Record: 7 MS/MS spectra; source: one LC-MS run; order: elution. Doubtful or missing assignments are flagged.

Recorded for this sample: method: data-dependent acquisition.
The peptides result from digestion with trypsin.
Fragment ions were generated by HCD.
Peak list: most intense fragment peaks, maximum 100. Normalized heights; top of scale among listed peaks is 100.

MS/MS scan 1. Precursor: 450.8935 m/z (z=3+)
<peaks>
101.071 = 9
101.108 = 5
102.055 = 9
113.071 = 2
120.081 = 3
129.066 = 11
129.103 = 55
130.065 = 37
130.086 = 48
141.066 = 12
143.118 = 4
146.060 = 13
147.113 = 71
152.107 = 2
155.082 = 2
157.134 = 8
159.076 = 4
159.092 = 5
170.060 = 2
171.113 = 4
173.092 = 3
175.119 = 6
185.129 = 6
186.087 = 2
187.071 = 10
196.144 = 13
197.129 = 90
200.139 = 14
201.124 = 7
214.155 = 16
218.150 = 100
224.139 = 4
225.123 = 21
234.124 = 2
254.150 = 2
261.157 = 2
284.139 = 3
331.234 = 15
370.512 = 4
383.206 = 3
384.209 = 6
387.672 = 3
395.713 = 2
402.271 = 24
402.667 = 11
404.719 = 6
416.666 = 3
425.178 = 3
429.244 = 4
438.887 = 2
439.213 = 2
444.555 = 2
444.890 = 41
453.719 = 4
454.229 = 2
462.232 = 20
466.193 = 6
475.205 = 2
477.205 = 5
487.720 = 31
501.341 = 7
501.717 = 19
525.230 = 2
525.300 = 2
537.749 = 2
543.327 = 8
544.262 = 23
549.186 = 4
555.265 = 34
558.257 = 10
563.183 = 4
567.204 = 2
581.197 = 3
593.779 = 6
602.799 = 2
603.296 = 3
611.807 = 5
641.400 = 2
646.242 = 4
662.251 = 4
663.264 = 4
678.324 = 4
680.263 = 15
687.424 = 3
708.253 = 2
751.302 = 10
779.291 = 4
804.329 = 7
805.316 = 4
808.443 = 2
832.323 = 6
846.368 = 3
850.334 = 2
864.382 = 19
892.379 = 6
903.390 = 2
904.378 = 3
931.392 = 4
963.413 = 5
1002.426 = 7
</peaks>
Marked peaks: 147.113: y1+, 218.150: y2+, 331.234: y3+, 402.271: y4+, 501.341: y5+, 687.424: y6+, 462.232: y8++, 555.265: y10++, 370.512: y10+++, 611.807: y11++, 567.204: b5+, 850.334: b7+, 129.103: y1-H2O+, 130.086: y1-NH3+, 200.139: y2-H2O+, 201.124: y2-NH3+, 453.719: y8-NH3++, 602.799: y11-H2O++, 603.296: y11-NH3++, 224.139: b2-H2O+, 225.123: b2-NH3+, 549.186: b5-H2O+, 646.242: b6-H2O+, 832.323: b7-H2O+, 931.392: b8-H2O+, 1002.426: b9-H2O+, 101.071: a1+, 214.155: a2+, 444.890: prec-H2O+++, 143.118: internal-LG-CO, 157.134: internal-AI-CO, 159.076: internal-GE-CO, 171.113: internal-LG, 185.129: internal-AI, 187.071: internal-GE, 284.139: internal-PW, 383.206: internal-PWV, 101.108: immonium K, 102.055: immonium E, 159.092: immonium W
Plausible peptides: {"QLGEDPWVAIAK and an aluminium ion in place of three protons (+23.958 Da), position not fixed by the fragments": "90%"}

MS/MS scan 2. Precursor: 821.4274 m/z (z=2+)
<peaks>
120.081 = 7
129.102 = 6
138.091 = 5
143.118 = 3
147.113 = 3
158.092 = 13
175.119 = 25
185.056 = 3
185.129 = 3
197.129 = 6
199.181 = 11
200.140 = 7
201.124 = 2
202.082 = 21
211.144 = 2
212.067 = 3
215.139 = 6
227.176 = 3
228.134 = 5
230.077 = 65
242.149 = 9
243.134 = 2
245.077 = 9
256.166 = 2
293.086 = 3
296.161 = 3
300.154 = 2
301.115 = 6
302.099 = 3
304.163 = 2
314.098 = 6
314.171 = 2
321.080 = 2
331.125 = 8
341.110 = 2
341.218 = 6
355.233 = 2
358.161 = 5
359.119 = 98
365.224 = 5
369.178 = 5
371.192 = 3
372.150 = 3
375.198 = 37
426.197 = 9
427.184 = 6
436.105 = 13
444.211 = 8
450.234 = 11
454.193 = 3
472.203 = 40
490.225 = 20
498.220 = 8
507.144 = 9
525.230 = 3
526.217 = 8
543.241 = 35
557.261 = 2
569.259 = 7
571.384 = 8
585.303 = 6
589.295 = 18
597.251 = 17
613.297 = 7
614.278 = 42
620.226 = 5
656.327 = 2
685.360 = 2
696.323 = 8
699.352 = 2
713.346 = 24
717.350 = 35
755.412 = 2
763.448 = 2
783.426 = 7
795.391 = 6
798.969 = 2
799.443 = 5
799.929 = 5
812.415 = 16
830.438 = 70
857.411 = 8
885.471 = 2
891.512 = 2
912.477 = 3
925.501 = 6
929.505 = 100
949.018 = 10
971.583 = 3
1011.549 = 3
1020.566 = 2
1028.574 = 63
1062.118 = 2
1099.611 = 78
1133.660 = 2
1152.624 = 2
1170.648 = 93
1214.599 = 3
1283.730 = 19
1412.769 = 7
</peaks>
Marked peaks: 175.119: y1+, 304.163: y2+, 375.198: y3+, 490.225: y4+, 589.295: y5+, 717.350: y6+, 830.438: y7+, 929.505: y8+, 1028.574: y9+, 1099.611: y10+, 1170.648: y11+, 1283.730: y12+, 1412.769: y13+, 230.077: b2+, 359.119: b3+, 472.203: b4+, 543.241: b5+, 614.278: b6+, 713.346: b7+, 812.415: b8+, 925.501: b9+, 1152.624: b11+, 158.092: y1-NH3+, 912.477: y8-NH3+, 1011.549: y9-NH3+, 212.067: b2-H2O+, 341.110: b3-H2O+, 454.193: b4-H2O+, 525.230: b5-H2O+, 202.082: a2+, 331.125: a3+, 444.211: a4+, 185.129: internal-IA, 200.140: internal-QV-CO, 215.139: internal-EI-CO, 228.134: internal-QV, 242.149: internal-LQ, 243.134: internal-EI, 256.166: internal-IAA, 296.161: internal-EIA-H2O, 302.099: internal-D(+57.02)E, 314.171: internal-EIA, 341.218: internal-VLQ, 355.233: internal-IAAV
Plausible peptides: {"GD(+57.02)EIAAVVLQVDAER": "35%", "(+57.02)-GDEIAAVVLQVDAER": "30%"}
The fragments leave the site open.

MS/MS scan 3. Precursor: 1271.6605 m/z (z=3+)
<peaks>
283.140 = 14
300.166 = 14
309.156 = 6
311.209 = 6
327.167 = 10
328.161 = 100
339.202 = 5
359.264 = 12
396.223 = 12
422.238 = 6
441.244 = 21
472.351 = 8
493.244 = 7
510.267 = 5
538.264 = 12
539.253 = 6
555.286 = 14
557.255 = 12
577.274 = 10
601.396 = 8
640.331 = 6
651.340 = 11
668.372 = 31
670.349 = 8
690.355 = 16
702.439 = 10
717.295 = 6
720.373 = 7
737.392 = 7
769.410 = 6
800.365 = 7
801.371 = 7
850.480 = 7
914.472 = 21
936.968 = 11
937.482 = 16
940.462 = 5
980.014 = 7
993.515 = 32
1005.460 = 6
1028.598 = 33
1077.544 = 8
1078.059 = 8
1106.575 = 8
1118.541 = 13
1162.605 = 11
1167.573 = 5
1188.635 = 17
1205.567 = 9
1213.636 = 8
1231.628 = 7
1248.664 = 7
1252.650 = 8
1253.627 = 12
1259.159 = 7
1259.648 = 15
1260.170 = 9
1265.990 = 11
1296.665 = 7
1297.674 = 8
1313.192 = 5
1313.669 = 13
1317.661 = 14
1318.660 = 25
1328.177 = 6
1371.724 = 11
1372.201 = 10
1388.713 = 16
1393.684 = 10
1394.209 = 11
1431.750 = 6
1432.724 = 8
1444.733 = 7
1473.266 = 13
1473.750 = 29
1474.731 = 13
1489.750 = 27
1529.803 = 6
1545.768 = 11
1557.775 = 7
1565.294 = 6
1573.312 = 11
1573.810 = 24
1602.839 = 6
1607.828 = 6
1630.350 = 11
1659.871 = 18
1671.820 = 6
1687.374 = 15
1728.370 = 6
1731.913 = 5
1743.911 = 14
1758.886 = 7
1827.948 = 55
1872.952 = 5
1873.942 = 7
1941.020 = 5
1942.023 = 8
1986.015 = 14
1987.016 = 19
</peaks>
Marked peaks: 359.264: y3+, 472.351: y4+, 601.396: y5+, 702.439: y6+, 1028.598: y9+, 1188.635: y10+, 1317.661: y11+, 1388.713: y12+, 1489.750: y13+, 1602.839: y14+, 1659.871: y15+, 1827.948: y17+, 914.472: y17++, 1941.020: y18+, 1259.159: y23++, 1444.733: y26++, 1473.266: y27++, 1529.803: y28++, 1573.312: y29++, 328.161: b3+, 441.244: b4+, 555.286: b5+, 668.372: b6+, 1296.665: b12+, 1607.828: b15+, 1872.952: b17+, 936.968: b17++, 1986.015: b18+, 993.515: b18++, 1077.544: b20++, 1162.605: b22++, 1248.664: b24++, 1313.192: b25++, 1318.660: y24-H2O++, 538.264: b5-NH3+, 651.340: b6-NH3+, 737.392: b7-H2O+, 850.480: b8-H2O+, 640.331: b12-NH3++, 1432.724: b27-H2O++, 300.166: a3+, 1265.990: prec-NH3+++, 309.156: internal-PTQ-H2O, 327.167: internal-PTQ, 339.202: internal-QLP, 557.255: internal-PTQTE, 577.274: internal-PVDHQ, 690.355: internal-PVDHQL, 1297.674: b12+ M+1, 1573.810: y29++ M+1, 1873.942: b17+ M+1, 1942.023: y18+ M+1, 1987.016: b18+ M+1
Plausible peptides: {"(+57.02)-GNVINLSLGFSHPVDHQLPAGITAEC(+57.02)PTQTEIVLK": "60%"}

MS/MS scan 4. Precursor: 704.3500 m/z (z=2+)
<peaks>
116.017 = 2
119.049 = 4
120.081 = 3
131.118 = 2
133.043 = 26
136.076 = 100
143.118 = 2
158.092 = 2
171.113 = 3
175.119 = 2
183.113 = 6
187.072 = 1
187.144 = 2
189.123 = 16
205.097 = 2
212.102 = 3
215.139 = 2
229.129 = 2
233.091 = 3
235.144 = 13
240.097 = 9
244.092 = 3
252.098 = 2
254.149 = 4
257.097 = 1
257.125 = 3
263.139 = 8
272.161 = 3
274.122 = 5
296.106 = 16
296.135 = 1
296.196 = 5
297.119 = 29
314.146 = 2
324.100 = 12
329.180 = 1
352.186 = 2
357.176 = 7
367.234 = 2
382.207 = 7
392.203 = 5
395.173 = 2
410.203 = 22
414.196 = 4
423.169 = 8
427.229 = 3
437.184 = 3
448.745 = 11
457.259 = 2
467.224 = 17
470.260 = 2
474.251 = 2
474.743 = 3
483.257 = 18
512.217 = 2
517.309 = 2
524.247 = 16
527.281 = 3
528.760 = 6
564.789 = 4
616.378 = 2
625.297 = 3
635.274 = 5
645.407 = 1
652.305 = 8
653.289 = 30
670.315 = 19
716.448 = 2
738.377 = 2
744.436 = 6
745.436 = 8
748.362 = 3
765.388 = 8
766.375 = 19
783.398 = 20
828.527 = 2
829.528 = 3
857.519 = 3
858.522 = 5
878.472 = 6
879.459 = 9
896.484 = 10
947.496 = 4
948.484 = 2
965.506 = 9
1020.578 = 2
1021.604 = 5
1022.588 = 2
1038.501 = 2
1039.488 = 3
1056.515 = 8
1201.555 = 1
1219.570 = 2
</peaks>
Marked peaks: -
Plausible peptides: unidentified

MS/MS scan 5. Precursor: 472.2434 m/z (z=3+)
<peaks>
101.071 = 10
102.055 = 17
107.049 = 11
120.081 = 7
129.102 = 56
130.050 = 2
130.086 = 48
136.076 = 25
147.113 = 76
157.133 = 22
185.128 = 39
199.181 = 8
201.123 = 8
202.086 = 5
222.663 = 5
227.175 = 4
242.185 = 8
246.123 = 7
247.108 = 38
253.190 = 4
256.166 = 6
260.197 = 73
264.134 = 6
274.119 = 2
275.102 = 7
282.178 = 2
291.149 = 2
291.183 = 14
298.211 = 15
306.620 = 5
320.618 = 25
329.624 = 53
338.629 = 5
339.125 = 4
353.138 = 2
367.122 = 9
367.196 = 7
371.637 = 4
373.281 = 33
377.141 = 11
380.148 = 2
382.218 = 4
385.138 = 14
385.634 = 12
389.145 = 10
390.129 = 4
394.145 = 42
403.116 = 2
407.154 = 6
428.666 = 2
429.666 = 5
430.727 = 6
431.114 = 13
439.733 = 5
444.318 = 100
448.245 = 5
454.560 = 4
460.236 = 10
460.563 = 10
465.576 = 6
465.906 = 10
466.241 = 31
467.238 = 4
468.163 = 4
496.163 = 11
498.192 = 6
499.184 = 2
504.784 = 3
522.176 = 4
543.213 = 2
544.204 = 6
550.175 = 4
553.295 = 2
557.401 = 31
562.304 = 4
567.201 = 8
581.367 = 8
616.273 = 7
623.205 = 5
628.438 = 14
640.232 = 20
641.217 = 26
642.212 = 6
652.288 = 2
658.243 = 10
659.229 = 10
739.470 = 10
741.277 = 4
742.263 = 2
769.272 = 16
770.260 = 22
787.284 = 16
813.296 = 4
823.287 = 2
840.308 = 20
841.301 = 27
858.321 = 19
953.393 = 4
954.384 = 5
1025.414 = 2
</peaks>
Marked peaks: 147.113: y1+, 260.197: y2+, 373.281: y3+, 444.318: y4+, 222.663: y4++, 557.401: y5+, 628.438: y6+, 448.245: y8++, 504.784: y9++, 562.304: y10++, 407.154: b3+, 787.284: b6+, 858.321: b7+, 129.102: y1-H2O+, 130.086: y1-NH3+, 242.185: y2-H2O+, 382.218: y7-H2O++, 439.733: y8-NH3++, 553.295: y10-H2O++, 274.119: b2-H2O+, 275.102: b2-NH3+, 389.145: b3-H2O+, 390.129: b3-NH3+, 616.273: b5-H2O+, 769.272: b6-H2O+, 770.260: b6-NH3+, 840.308: b7-H2O+, 841.301: b7-NH3+, 953.393: b8-H2O+, 954.384: b8-NH3+, 1025.414: b9-NH3+, 101.071: a1+, 264.134: a2+, 466.241: prec-H2O+++, 157.133: internal-AI-CO, 185.128: internal-AI, 199.181: internal-LL-CO, 227.175: internal-LL, 256.166: internal-AIA, 298.211: internal-IAL, 496.163: internal-DINE(+23.96), 136.076: immonium Y
Plausible peptides: {"QYDINEAIALLK and an aluminium ion in place of three protons (+23.958 Da), position not fixed by the fragments": "90%"}

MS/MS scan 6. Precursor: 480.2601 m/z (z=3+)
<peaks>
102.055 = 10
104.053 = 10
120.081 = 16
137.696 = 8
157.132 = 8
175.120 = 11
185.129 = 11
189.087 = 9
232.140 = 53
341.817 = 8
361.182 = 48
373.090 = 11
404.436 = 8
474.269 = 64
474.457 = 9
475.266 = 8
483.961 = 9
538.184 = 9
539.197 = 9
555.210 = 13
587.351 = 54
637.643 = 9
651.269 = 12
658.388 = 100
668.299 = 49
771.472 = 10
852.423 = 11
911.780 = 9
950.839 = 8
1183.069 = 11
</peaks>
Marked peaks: 175.120: y1+, 232.140: y2+, 361.182: y3+, 474.269: y4+, 587.351: y5+, 658.388: y6+, 771.472: y7+, 555.210: b6+, 668.299: b7+, 852.423: b9+, 538.184: b6-NH3+, 651.269: b7-NH3+, 157.132: internal-LA-CO, 185.129: internal-LA, 102.055: immonium E
Plausible peptides: {"GNT(-18.01)GENLLALLEGR": "50%", "GNTGE(-18.01)NLLALLEGR": "35%"}
The fragments leave the site open.

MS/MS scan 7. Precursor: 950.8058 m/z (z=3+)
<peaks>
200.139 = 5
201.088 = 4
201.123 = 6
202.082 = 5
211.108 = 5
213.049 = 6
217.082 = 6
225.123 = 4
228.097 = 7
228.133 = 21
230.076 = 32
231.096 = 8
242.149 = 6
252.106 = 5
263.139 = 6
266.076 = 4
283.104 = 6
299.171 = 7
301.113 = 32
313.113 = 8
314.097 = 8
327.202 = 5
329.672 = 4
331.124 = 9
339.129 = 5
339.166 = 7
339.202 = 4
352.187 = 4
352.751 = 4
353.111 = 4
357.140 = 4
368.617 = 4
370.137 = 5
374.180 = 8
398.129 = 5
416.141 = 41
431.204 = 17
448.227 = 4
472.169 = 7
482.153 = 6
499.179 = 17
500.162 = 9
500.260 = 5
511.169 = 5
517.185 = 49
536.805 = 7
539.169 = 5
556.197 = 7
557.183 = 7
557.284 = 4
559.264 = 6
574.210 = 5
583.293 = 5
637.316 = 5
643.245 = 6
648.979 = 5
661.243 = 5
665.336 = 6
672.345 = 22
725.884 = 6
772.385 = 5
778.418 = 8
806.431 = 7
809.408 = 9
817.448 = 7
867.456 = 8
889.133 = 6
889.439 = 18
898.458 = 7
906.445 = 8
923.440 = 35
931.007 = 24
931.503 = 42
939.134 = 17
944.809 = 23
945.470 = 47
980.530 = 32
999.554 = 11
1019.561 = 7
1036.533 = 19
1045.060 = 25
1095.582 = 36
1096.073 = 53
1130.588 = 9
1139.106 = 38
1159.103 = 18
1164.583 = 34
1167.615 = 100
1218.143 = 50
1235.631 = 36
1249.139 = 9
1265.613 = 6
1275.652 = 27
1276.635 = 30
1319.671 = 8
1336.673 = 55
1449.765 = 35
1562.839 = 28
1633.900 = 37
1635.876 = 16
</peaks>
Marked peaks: 374.180: y3+, 431.204: y4+, 559.264: y5+, 672.345: y6+, 809.408: y7+, 923.440: y8+, 1036.533: y9+, 1164.583: y10+, 1235.631: y11+, 1336.673: y12+, 1449.765: y13+, 1562.839: y14+, 1633.900: y15+, 817.448: y15++, 931.007: y17++, 980.530: y18++, 1045.060: y19++, 1095.582: y20++, 1139.106: y21++, 1167.615: y22++, 1218.143: y23++, 1275.652: y24++, 301.113: b3+, 416.141: b4+, 517.185: b5+, 574.210: b6+, 661.243: b7+, 1319.671: y12-NH3+, 1130.588: y21-NH3++, 1159.103: y22-NH3++, 283.104: b3-H2O+, 398.129: b4-H2O+, 499.179: b5-H2O+, 500.162: b5-NH3+, 556.197: b6-H2O+, 557.183: b6-NH3+, 944.809: prec-H2O+++, 200.139: internal-VQ-CO, 202.082: internal-ND-CO, 217.082: internal-DT, 228.133: internal-VQ, 230.076: internal-ND, 231.096: internal-TE, 242.149: internal-QI, 299.171: internal-QVA, 313.113: internal-NDT-H2O, 327.202: internal-VQV, 331.124: internal-NDT, 931.503: y17++ M+1
Plausible peptides: {"DANDTGSTEVQVALLTAQINHLQGHFA": "98%"}
Elemental formula: C122H192N36O43; Theoretical neutral mass: 2849.3944 Da; Share of listed intensity explained: 71%